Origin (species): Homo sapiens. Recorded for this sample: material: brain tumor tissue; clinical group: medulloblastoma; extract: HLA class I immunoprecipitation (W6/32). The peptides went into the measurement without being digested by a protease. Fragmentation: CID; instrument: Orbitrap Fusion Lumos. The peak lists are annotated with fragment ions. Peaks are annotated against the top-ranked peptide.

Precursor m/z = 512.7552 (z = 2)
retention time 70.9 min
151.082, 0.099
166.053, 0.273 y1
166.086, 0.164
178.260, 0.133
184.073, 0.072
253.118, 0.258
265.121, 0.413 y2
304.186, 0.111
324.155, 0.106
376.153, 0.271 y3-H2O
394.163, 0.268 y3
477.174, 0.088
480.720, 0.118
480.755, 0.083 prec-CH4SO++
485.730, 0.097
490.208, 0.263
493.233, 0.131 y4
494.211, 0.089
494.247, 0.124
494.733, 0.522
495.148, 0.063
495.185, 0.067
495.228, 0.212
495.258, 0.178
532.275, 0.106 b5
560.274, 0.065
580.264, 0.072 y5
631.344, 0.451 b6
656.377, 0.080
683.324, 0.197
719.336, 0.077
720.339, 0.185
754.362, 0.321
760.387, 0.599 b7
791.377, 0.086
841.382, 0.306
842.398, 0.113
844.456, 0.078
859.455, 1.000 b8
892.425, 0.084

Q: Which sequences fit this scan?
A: LPSFSVEVM(ox), 99%

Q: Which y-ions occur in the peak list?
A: y1, y2, y3, y4 and y5.